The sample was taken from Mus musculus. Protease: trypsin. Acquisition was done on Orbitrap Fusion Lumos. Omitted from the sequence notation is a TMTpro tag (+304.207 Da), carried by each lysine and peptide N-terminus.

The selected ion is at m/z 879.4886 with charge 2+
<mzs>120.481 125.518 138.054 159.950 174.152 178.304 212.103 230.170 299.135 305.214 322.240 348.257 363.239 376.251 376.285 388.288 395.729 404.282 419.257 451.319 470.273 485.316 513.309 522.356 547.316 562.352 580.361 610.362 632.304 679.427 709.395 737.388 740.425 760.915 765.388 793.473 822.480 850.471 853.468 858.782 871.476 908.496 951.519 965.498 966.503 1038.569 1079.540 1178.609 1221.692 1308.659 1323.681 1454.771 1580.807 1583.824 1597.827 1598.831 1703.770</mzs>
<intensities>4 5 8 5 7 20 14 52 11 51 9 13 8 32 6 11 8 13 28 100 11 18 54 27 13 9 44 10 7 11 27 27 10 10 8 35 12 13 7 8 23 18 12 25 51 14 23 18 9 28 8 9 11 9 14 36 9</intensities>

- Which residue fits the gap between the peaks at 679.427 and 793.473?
  The peaks are 114.046 apart, matching asparagine (N) with residue mass 114.043.

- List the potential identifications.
  1) NQW[Trp->Kynurenin]IDNVEK (0.90)

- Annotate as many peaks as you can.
  451.32 [y1], 305.21 [whole tag], 580.36 [y2], 793.47 [y4], 419.26 [b1], 709.40 [a3], 737.39 [b3], 965.50 [b5], 1079.54 [b6], 1178.61 [b7], 908.50 [y5], 547.32 [b2], 850.47 [b4], 822.48 [a4], 679.43 [y3], 562.35 [y2-18]

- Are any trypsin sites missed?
  Zero.

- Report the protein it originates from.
  Vinculin (Vcl, Q64727), residues 700 to 708.

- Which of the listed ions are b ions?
  b1, b2, b3, b4, b5, b6 and b7.

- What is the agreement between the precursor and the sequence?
  theoretical_mz=879.4875; error=+1.2 ppm.